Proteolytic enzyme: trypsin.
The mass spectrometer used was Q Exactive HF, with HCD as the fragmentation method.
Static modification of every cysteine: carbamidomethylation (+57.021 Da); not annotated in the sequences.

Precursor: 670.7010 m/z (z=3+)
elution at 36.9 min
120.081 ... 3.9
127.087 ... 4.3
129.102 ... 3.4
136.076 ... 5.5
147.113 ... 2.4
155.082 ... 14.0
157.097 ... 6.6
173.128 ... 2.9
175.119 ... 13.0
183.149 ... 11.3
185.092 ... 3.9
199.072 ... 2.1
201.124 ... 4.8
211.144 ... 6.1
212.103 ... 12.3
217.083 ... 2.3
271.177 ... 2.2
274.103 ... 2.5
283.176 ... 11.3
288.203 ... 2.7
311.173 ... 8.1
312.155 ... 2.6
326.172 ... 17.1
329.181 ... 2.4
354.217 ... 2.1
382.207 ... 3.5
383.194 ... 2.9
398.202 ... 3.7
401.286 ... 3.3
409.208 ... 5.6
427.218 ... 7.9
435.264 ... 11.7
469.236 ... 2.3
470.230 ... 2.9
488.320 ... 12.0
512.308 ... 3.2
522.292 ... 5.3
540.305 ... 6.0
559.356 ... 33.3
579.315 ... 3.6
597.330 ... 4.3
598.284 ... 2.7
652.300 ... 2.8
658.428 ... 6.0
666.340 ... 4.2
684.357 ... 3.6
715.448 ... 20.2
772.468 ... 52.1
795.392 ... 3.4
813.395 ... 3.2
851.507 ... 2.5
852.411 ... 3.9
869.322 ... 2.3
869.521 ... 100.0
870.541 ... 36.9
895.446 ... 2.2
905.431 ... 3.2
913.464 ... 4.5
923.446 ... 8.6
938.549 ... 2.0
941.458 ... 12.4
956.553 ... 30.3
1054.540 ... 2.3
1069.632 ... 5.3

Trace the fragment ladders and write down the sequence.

Precursor record: m/z 670.7010 | charge 3+ | neutral mass 2009.081 Da.

From a start of water plus a proton (19.018), the y ions read from the C-terminal end:
y1 175.119: +156.101 = R
y2 288.203: +113.084 = L/I
y3 401.286: +113.083 = L/I
y4 488.320: +87.034 = S
y5 559.356: +71.036 = A
y6 658.428: +99.072 = V
y7 715.448: +57.020 = G
y8 772.468: +57.020 = G
y9 869.521: +97.053 = P
y10 956.553: +87.032 = S
y11 1069.632: +113.079 = L/I
Whole peptide (MH+) minus the last y ion: 940.46 = a gap that this step does not resolve

b ions: N-terminus first, starting mass one proton (1.007):
b2 211.144: +210.137 = perhaps L/I + P (order unknown)
b3 326.172: +115.028 = D
b4 427.218: +101.046 = T
b5 540.305: +113.087 = L/I
b6 597.330: +57.025 = G
b7 684.357: +87.027 = S
b8 813.395: +129.038 = E
b? 941.458: +128.063 = perhaps Q, or A + G (order unknown)
b? 1054.540: +113.082 = L/I

Combined: [gap 210.137]DTLGSE[gap 128.063]LSPGGVASLLR. These steps give only the mass of each gap. Each L may be isoleucine.

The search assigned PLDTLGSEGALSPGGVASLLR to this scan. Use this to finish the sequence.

210.137 = PL (calculated 210.137)
128.063 = GA (calculated 128.059)
Its calculated mass is 2009.079 Da, and the precursor gives 2009.081.

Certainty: almost certain, 99%
Marked peaks:
y1	175.119
y2	288.203
y3	401.286
y4	488.320
y5	559.356
y6	658.428
y7	715.448
y8	772.468
y9	869.521
y9++	435.264
y10	956.553
y11	1069.632
b2	211.144
b3	326.172
b4	427.218
b5	540.305
b6	597.330
b7	684.357
b8	813.395
b10	941.458
b11	1054.540
y2-NH3	271.177
y9-H2O	851.507
y10-H2O	938.549
b4-H2O	409.208
b5-H2O	522.292
b6-H2O	579.315
b7-H2O	666.340
b8-H2O	795.392
b9-H2O	852.411
b10-H2O	923.446
a2	183.149
a5	512.308
a10	913.464
int. PG-CO	127.087
int. GV-CO	129.102
int. PG	155.082
int. GV	157.097
int. LS-CO	173.128
int. SP	185.092
int. DT-H2O	199.072
int. LS	201.124
int. PGG	212.103
int. DT	217.083
int. GSE	274.103
int. PGGV	311.173
int. GALS	329.181
int. PGGVA	382.207